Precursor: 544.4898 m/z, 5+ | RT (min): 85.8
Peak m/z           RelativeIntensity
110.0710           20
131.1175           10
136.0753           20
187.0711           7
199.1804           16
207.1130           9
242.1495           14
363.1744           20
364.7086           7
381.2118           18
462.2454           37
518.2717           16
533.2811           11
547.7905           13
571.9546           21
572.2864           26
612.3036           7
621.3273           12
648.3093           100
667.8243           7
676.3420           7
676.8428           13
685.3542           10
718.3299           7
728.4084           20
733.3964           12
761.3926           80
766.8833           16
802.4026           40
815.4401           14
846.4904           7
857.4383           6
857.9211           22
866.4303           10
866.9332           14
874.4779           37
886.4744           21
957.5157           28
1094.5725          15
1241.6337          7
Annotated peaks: 381.21 -> y3, 518.27 -> y4, 728.41 -> y6, 364.71 -> y6++, 815.44 -> y7, 886.47 -> y8, 957.52 -> y9, 1094.57 -> y10, 547.79 -> y10++, 1241.63 -> y11, 621.33 -> y11++, 685.35 -> y12++, 766.88 -> y13++, 802.40 -> y14++, 866.43 -> y15++, 363.17 -> b4, 462.25 -> b5, 533.28 -> b6, 648.31 -> b7, 761.39 -> b8, 874.48 -> b9, 676.34 -> y12-H2O++, 676.84 -> y12-NH3++, 857.92 -> y15-NH3++, 733.40 -> a8, 187.07 -> internal AD, 242.15 -> internal LQ, 110.07 -> imm(H), 136.08 -> imm(Y), 866.93 -> y15++ isotope
Leading candidate: HGPAVADLLLQAYQFHAASPLHYAK
Estimated confidence: firm
Theoretical neutral mass: 2717.4078 Da
Precursor error: +1.8 ppm
Intensity explained: 85%
Backbone bonds with an ion: 18 of 24
Measured neutral mass: 2717.413 Da
Residues the ladder does not order: H1-A4, P20-L21, Y23-K25

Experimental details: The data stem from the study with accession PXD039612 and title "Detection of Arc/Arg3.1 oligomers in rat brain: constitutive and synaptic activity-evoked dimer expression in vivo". This sample is of Rattus norvegicus origin. Digest: trypsin. Instrument = Orbitrap Exploris 480; fragmentation = HCD.